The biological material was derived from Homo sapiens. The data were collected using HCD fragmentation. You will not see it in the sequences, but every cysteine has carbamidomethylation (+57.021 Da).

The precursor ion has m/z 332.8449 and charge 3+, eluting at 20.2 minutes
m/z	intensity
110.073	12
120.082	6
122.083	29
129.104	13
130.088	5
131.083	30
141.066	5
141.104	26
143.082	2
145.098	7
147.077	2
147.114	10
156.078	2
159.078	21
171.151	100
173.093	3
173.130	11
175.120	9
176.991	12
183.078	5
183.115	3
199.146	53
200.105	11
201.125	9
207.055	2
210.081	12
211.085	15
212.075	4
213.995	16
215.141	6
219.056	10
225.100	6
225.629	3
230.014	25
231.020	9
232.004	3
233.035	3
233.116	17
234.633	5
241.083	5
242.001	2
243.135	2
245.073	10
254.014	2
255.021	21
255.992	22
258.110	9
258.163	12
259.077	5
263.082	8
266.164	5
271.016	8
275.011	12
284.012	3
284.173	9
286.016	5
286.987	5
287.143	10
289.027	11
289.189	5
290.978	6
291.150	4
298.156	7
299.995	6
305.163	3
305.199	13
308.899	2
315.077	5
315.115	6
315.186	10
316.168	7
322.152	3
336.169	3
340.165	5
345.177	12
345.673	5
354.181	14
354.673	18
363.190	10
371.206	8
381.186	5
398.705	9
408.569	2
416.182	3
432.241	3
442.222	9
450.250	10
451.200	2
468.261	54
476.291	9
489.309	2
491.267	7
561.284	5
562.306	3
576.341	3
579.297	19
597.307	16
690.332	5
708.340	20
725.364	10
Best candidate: LSAQEPSHK
Confidence: secure
Formula: C42H69N13O15
Source protein: Protein phosphatase 1E (PPM1E, Q8WY54)
Taxon: Homo sapiens
Observed mass: 995.513 Da
Assignments: 468.261 y4 | 708.340 y6-NH3 | 579.297 y5-H2O | 354.673 y6-NH3++ | 597.307 y5 | 354.181 y3-NH3 | 129.104 y1-H2O | 110.073 imm. H | 173.130 a2 | 450.250 y4-H2O | 725.364 y6 | 363.190 y6++ | 147.114 y1 | 201.125 b2 | 442.222 y8++ | 398.705 y7++ | 284.173 y2 | 371.206 y3 | 234.633 y4++ | 266.164 y2-H2O | 130.088 y1-NH3 | 416.182 internal SAQE | 183.115 b2-H2O | 225.629 y4-H2O++ | 322.152 internal PSH | 451.200 internal EPSH